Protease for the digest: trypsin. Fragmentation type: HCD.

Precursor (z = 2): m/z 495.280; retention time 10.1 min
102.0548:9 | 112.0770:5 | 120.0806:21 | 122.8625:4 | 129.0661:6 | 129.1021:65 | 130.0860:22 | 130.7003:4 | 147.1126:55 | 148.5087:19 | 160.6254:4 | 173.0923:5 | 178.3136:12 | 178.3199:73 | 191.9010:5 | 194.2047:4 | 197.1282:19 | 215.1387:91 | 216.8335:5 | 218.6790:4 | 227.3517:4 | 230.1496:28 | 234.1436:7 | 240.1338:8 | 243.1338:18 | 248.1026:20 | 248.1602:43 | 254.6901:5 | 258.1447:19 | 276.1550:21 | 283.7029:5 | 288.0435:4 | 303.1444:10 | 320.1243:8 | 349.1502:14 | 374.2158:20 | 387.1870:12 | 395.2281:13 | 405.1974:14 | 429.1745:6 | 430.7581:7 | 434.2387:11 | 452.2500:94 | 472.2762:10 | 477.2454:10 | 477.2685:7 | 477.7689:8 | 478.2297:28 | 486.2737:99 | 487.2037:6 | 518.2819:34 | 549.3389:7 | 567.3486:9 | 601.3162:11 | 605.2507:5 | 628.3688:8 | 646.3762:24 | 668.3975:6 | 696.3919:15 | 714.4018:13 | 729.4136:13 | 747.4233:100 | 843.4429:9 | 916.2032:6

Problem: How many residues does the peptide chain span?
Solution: 8 residues long.

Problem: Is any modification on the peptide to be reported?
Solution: Negative.

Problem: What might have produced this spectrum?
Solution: EITKLEEK
Reliability: near certain
Runners-up: none close

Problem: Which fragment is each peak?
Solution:
102.0548 → a1
129.1021 → y1-H2O
130.0860 → y1-NH3
147.1126 → y1
215.1387 → a2
230.1496 → int TK
243.1338 → b2
258.1447 → y2-H2O
276.1550 → y2
374.2158 → y6^2
387.1870 → y3-H2O
405.1974 → y3
430.7581 → y7^2
472.2762 → b4
486.2737 → prec-H2O^2
518.2819 → y4
567.3486 → b5-H2O
628.3688 → y5-H2O
646.3762 → y5
696.3919 → b6-H2O
714.4018 → b6
729.4136 → y6-H2O
747.4233 → y6
843.4429 → b7

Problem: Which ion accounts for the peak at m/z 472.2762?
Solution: m/z 472.2762 is assigned as b4, that is, the first 4 residues (EITK), charge 1+.